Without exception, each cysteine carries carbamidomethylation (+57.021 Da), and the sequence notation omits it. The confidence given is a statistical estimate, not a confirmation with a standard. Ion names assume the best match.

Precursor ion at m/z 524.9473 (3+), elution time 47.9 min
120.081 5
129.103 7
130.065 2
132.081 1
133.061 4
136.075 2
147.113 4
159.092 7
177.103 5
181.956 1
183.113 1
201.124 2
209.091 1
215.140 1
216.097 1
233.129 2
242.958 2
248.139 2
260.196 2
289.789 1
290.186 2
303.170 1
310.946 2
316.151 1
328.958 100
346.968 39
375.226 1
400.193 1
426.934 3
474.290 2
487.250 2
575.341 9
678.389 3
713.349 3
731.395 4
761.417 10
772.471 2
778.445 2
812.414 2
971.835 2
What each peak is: y1+ at 147.113; y2+ at 260.196; y3+ at 375.226; y4+ at 474.290; y5+ at 575.341; y6+ at 761.417; b5+ at 487.250; b7+ at 713.349; b8+ at 812.414; y1-H2O+ at 129.103; b2-NH3+ at 183.113; b3-H2O++ at 120.081; imm. W at 159.092
Peptide call: AKGETPEVWTVDLK - almost certain
Modified residues: none
Calculated monoisotopic mass: 1571.8195 Da
Mass error: +0.3 ppm
Bonds covered: 8 of 13
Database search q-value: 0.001
Residues whose order the peaks leave open: A1-T5, P6-E7

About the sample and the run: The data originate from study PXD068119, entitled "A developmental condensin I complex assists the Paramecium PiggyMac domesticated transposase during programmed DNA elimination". The biological source of the sample is Paramecium tetraurelia. The digestion used trypsin. The mass spectrometer used for acquisition was timsTOF Pro 2.